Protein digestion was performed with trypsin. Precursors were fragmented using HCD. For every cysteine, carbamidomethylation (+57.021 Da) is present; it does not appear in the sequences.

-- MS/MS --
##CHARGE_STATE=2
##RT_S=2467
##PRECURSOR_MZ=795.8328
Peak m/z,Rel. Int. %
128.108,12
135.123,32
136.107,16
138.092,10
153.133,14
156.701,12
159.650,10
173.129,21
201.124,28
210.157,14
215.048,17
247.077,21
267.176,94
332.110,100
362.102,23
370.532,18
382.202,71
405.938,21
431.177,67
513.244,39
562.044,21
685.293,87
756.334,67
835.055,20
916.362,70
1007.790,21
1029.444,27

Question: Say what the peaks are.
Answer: 153.133 = y1, 210.157 = y2, 267.176 = y3, 382.202 = y4, 513.244 = y5, 685.293 = y7, 756.334 = y8, 916.362 = y9, 1029.444 = y10, 201.124 = b2, 431.177 = b4, 135.123 = y1-H2O, 136.107 = y1-NH3, 173.129 = a2, 247.077 = int. DM, 332.110 = int. TDD, 362.102 = int. DDM

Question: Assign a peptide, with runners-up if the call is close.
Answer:
#1 VTDDMLCAGDMDGGK[Label:13C(6)]: 0.99

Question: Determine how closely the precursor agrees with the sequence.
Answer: Using the theoretical m/z of 795.8306, one obtains an error of +2.7 ppm.

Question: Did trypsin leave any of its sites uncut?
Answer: No.

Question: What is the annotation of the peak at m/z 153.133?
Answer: m/z 153.133 = y1; the last residue (K), charge 1+.